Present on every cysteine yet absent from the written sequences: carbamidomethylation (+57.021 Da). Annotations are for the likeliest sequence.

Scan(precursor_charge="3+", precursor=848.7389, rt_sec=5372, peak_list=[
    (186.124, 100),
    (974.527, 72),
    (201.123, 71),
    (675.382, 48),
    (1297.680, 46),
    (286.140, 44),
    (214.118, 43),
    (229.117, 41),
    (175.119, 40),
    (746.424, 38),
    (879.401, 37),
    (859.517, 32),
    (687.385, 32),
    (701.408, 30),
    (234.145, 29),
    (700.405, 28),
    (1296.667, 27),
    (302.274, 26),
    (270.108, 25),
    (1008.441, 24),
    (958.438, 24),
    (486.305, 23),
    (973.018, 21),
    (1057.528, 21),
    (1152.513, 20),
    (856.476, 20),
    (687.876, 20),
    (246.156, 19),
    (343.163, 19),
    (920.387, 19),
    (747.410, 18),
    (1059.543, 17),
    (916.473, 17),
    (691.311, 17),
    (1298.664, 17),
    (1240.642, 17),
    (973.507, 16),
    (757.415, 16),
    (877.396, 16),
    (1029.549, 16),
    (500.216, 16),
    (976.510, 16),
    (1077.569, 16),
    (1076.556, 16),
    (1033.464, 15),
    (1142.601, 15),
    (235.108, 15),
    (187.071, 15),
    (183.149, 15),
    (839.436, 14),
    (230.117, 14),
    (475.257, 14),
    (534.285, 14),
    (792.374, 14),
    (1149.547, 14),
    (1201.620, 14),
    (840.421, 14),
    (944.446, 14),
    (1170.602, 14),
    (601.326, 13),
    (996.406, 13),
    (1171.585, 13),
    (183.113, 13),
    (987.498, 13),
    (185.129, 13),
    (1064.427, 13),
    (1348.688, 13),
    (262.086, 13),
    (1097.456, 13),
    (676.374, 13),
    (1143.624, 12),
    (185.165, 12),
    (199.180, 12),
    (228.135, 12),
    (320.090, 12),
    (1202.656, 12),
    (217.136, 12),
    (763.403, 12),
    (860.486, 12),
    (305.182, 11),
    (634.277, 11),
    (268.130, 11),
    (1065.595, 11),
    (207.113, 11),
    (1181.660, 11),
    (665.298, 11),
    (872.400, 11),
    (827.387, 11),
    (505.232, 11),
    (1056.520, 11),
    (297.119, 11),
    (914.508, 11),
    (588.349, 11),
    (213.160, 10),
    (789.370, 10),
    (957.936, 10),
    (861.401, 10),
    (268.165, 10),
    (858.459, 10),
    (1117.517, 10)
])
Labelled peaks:
| m/z | ion |
|---|---|
| 175.119 | y1+ +R |
| 475.257 | y4+ +NSV |
| 588.349 | y5+ +L |
| 675.382 | y6+ +S |
| 746.424 | y7+ +A |
| 974.527 | y9+ +DL |
| 601.326 | y11++ +NL |
| 1348.688 | y12+ +M[Oxidation] |
| 1056.520 | y19++ |
| 229.117 | b2+ +DL |
| 286.140 | b3+ +G |
| 996.406 | b9+ |
| 1097.456 | b10+ +T |
| 1149.547 | y21-H2O++ |
| 268.130 | b3-H2O+ |
| 201.123 | a2+ |
| 320.090 | internal-GM[Oxidation]D |
| 343.163 | internal-NLD |
ID: DLGM[Oxidation]DPSTYTVM[Oxidation]NLDLASLNSVR
Conf.: very strong
PTMs: oxidation on M4 and oxidation on M12
Theoretical neutral mass: 2543.1884 Da
Error: +2.6 ppm
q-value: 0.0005
Residues the ladder does not order: D1-L2, D5-Y9, N13-L14, D15-L16, N20-V22

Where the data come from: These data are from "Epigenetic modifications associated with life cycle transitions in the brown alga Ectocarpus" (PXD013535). Sample: Ectocarpus siliculosus. The sample: strain: Ec32; material: histones from isolated nuclei; extract: acid-extracted histones, SDS-PAGE gel band, protease digest. Cleavage enzyme: trypsin. Fragmentation by HCD; spectra measured on Q Exactive HF-X.